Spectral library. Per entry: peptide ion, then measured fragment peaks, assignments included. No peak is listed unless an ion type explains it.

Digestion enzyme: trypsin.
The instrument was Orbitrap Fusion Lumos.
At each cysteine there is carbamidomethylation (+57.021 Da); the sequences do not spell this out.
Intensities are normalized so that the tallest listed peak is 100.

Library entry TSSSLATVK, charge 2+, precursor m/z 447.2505
129.102 48 y1-H2O
130.086 13 y1-NH3
147.113 33 y1
161.092 100 a2
171.076 15 b2-H2O
175.071 7 SS internal
189.087 38 b2
201.122 7 y4-NH3(2+)
246.181 20 y2
258.108 6 b3-H2O
347.229 28 y3
359.193 7 SSLA internal
400.257 6 y4-H2O
418.265 39 y4
531.354 20 y5
618.381 36 y6
687.407 7 y7-H2O
705.414 97 y7
792.445 36 y8
Est. probability: 0.99

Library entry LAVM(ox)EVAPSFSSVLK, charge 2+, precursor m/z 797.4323
129.102 4 y1-H2O
147.112 7 y1
157.133 11 a2
185.128 29 b2
247.110 17 VM(ox) internal
249.091 4 M(ox)E-CO internal
260.196 7 y2
277.085 22 M(ox)E internal
284.195 13 b3
318.149 8 AVM(ox) internal
332.161 5 PSF internal
358.145 5 VM(ox)E-H2O internal
376.153 39 VM(ox)E internal
419.194 9 PSFS internal
431.234 7 b4
446.297 10 y4
447.187 17 AVM(ox)E internal
475.223 5 VM(ox)EV internal
496.275 4 b5-CH4SO
533.328 7 y5
560.274 7 b5
595.342 4 b6-CH4SO
680.400 5 y6
767.435 5 y7
864.481 100 y8
935.519 89 y9
1034.585 38 y10
1163.630 30 y11
1246.667 4 y12-CH4SO
Est. probability: 0.99

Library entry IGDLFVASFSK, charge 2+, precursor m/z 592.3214
120.080 23 Imm-F
129.102 9 y1-H2O
143.117 6 a2
171.112 22 b2
233.166 6 LF-CO internal
234.144 17 y2
261.157 10 LF internal
286.139 100 b3
318.183 8 FVA internal
381.212 22 y3
433.208 12 GDLF internal
468.244 34 y4
539.282 48 y5
638.350 55 y6
785.418 83 y7
898.505 23 y8
1013.536 15 y9
1070.549 77 y10
Est. probability: 0.99

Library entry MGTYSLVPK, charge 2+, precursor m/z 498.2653
104.053 52 Imm-M
129.102 17 y1-H2O
130.085 8 y1-NH3
136.075 11 Imm-Y
147.112 23 y1
161.073 7 a2
189.069 15 b2
226.154 15 y2-H2O
244.165 100 y2
290.117 7 b3
343.235 13 y3
543.350 15 y5
706.416 10 y6
807.461 12 y7
846.466 12 y8-H2O
864.478 33 y8
Est. probability: 0.99

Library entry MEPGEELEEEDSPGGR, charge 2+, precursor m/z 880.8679
104.053 8 Imm-M
127.086 7 PG-CO internal
155.081 25 PG internal
175.119 8 y1
187.071 13 GE internal
233.095 31 a2
259.093 7 EE internal
261.090 15 b2
284.123 53 EPG internal
316.113 14 GEE internal
369.190 14 y4-NH3
386.213 43 y4
413.165 56 EPGE internal
473.245 97 y5
526.251 17 PGEEL internal
588.274 25 y6
717.316 48 y7
846.357 60 y8
957.390 10 y9-H2O
975.400 84 y9
1088.477 83 y10
1217.522 40 y11
1403.590 30 y13
1482.638 21 y14-H2O
1500.642 100 y14
Est. probability: 0.99

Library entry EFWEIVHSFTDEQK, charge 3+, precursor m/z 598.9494
102.055 9 a1
110.071 18 Imm-H
120.081 29 Imm-F
129.102 12 y1-H2O
130.086 8 y1-NH3
147.113 17 y1
159.091 100 Imm-W
237.134 11 VH internal
249.122 56 a2
257.161 8 y2-H2O
258.144 15 y2-NH3
275.172 9 y2
316.128 24 WE internal
404.212 8 y3
487.224 10 y8-H2O(2+)
602.303 10 y10(2+)
620.285 9 y5
767.350 13 y6
854.386 57 y7
991.445 80 y8
1090.513 30 y9
1314.630 27 y11-H2O
1332.641 46 y11
Est. probability: 0.99